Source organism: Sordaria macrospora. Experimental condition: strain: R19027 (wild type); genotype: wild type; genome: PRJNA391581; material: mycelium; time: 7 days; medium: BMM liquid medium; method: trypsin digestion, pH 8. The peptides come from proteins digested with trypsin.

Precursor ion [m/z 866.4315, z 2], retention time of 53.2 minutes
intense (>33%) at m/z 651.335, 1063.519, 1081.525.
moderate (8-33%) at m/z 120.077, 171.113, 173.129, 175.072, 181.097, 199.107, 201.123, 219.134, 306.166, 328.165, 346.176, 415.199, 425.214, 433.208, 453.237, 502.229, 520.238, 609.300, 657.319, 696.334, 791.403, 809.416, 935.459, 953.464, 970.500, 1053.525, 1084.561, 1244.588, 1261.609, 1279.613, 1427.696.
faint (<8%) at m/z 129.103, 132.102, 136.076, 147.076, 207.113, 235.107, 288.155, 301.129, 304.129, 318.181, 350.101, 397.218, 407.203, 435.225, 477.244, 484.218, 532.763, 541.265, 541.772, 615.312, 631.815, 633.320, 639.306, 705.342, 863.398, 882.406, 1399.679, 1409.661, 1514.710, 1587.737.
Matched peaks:
mz,ion
1081.525,b11
651.335,y6
1063.519,b11-H2O
181.097,internal PT-H2O
219.134,y2
953.464,b10
199.107,internal PT
425.214,b4
809.416,b8
328.165,internal PTF-H2O
1261.609,b13-H2O
935.459,b10-H2O
1279.613,b13
175.072,internal SS
433.208,internal PTFS
201.123,b2
791.403,b8-H2O
171.113,internal LG
1427.696,y14-NH3
1053.525,a11
696.334,b7
453.237,y4
306.166,y3
346.176,internal PTF
609.300,b6
173.129,a2
520.238,internal PTFSS
633.320,y6-H2O
132.102,y1
235.107,internal FS
705.342,b14-NH3 2+
1409.661,b14-NH3
407.203,b4-H2O
288.155,b3
435.225,y4-H2O
397.218,a4
477.244,b10 2+
147.076,internal SS-CO
207.113,internal FS-CO
1514.710,y15-NH3
541.265,b11 2+
Candidate: SLSHPSSLGSQPTFSSL [secure, 99%]
Mass error: +0.5 ppm
Backbone bonds with an ion: 12 of 16
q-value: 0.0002
Protein: SHSP domain-containing protein (SMACR_09240, A0A8S8ZPG0)
Protein positions: 8-24
Species: Sordaria macrospora
Measured neutral mass: 1730.848 Da
Cleavage: one end was not made by the enzyme
Stretches of unproven order: S1-L2, P5-S6, G9-S10, P12-T13